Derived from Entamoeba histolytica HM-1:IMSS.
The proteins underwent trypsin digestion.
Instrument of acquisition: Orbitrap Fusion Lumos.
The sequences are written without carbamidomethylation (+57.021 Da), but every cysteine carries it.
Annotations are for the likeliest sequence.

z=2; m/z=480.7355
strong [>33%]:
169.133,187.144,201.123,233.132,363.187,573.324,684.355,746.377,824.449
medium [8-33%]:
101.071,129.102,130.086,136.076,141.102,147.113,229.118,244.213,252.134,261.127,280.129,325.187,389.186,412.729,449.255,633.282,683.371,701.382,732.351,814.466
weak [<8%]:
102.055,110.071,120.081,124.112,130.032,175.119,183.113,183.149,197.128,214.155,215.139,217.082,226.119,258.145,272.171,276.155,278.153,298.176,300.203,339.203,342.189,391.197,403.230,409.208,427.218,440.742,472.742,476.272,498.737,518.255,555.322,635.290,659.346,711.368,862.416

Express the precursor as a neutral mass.
By the relation M = (m/z − 1.00728) × 2, M is 959.456 Da.

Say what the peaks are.
147.113,y1
403.230,y4
518.255,y5
633.282,y6
732.351,y7
229.118,b2
129.102,y1-H2O
130.086,y1-NH3
201.123,a2

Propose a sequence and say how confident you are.
DIVDDANAK
Posterior probability: 99%
Alternatives: none found
Likely co-fragmented peptide: M[Oxidation]IQPISEK (2+, m/z 481.25): b2 261.127, y2 276.155, y3 363.187, b3 389.186, y4 476.272, y5 573.324, y6 701.382, y7 814.466